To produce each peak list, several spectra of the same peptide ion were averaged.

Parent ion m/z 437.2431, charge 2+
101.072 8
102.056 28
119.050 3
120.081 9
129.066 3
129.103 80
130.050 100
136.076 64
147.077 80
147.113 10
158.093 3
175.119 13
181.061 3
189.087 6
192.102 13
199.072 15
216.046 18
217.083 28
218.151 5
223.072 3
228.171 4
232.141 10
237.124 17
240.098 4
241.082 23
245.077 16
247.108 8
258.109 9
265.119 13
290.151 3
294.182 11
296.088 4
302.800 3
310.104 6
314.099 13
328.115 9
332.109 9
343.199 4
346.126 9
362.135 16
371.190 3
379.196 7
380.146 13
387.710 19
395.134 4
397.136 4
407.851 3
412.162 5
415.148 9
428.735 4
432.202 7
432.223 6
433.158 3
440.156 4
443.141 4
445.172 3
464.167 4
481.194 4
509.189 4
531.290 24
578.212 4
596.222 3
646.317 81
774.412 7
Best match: VKDVAEGR
Est. probability: 0.99
Calculated mass: 872.4716 Da | Explained intensity: 23% | Cleavages seen: 6 of 7
Interpreted peaks: 102.06 (Imm-E), 158.09 (y1-NH3), 175.12 (y1), 228.17 (b2), 232.14 (y2), 343.20 (b3), 379.20 (y7-NH3++), 387.71 (y7++), 428.74 (prec-NH3++), 432.22 (y4), 531.29 (y5), 646.32 (y6), 774.41 (y7)

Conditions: In terms of species, the sample is from Escherichia coli. The fragmentation method was HCD.